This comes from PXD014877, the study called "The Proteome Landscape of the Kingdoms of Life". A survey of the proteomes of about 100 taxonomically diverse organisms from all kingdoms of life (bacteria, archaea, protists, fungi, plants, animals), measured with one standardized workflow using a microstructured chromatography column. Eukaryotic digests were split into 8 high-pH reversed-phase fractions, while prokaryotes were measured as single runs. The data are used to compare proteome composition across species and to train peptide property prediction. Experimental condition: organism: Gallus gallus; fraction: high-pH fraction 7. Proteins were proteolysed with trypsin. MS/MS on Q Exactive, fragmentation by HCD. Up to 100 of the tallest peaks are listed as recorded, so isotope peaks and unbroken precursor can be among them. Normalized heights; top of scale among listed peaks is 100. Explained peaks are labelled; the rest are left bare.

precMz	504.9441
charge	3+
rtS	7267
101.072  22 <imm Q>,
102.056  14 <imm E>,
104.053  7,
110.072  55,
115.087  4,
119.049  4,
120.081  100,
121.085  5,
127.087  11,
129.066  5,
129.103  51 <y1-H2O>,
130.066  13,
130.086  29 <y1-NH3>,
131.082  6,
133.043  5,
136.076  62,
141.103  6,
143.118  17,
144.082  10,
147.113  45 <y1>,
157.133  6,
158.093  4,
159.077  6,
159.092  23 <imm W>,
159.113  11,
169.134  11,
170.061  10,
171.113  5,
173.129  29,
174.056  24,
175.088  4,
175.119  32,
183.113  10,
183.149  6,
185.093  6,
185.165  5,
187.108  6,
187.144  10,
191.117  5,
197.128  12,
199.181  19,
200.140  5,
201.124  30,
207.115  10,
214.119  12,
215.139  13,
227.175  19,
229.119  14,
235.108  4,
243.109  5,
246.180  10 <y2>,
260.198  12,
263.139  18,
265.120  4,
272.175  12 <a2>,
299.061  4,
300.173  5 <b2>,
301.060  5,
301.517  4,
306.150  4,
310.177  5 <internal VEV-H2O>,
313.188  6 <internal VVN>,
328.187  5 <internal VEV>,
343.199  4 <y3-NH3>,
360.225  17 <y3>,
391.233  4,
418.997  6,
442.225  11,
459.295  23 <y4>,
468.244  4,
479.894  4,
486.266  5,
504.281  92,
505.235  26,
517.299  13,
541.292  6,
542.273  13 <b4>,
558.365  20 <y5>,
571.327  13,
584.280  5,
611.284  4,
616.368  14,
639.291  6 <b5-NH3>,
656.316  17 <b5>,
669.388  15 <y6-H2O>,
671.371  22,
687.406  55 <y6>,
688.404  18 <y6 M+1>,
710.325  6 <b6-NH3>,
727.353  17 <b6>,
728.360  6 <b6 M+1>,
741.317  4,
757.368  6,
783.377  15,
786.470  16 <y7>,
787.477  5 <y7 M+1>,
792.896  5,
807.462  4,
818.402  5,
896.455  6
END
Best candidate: WLNQNAVEVVNVK (prob. 99%)
Modified residues: none | Molecular formula: C68H109N19O20 | Precursor error: +0.6 ppm | Share of listed intensity explained: 33% | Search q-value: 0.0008 | Observed mass: 1511.810 Da | Residues whose order the peaks leave open: W1-L2, N3-Q4